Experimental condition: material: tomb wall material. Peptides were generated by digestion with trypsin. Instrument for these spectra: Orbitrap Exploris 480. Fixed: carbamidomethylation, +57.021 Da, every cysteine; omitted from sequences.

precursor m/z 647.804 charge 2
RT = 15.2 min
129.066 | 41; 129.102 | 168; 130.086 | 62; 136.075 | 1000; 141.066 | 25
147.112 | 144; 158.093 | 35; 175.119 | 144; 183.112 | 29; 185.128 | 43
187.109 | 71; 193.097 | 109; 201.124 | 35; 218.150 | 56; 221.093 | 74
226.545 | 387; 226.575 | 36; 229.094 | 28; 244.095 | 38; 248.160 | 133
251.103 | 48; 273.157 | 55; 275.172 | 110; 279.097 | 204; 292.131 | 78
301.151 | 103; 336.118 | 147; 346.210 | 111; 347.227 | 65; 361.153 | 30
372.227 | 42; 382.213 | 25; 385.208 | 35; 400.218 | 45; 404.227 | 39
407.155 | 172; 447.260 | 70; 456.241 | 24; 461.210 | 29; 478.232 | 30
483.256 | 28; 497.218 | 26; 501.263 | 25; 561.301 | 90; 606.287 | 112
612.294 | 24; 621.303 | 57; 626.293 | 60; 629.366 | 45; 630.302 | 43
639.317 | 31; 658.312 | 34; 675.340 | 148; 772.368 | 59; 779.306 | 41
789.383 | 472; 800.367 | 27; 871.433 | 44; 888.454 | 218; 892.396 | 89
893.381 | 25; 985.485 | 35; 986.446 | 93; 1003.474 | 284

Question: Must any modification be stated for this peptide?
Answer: No, none to report.

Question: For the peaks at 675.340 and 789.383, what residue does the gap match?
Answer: Observed difference: 114.043. Matching residue: asparagine (N). Residue mass: 114.043.

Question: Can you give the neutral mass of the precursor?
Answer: It comes to 1293.593 Da, via (m/z − 1.00728) × 2.

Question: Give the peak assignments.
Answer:
- b2+, 129.066
- y1-H2O+, 129.102
- y1-NH3+, 130.086
- Imm-Y, 136.075
- y1+, 147.112
- internal GY-CO, 193.097
- y2-NH3+, 201.124
- y2+, 218.150
- internal GY, 221.093
- internal NN, 229.094
- internal YD-CO, 251.103
- y3+, 275.172
- internal YD, 279.097
- b3+, 292.131
- internal TAGA, 301.151
- internal GYD, 336.118
- y4+, 346.210
- b4+, 407.155
- y5+, 447.260
- y6+, 561.301
- y12++, 612.294
- y7-NH3+, 658.312
- y7+, 675.340
- y8-NH3+, 772.368
- y8+, 789.383
- y9-NH3+, 871.433
- y9+, 888.454
- y10-H2O+, 985.485
- y10-NH3+, 986.446
- y10+, 1003.474

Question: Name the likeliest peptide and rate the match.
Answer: AGYDVNNNTAGAK
ID confidence: 99%

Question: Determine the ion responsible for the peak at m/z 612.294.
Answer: The peak at m/z 612.294 is assigned to y12++, which represents the last 12 residues (GYDVNNNTAGAK), charge 2+.

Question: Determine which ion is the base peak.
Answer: The ion observed at m/z 136.075 is Imm-Y. It represents the immonium ion of tyrosine.

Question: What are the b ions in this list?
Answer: b2, b3 and b4.

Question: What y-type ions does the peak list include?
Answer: y1, y2, y3, y4, y5, y6, y7, y8, y9, y10 and y12.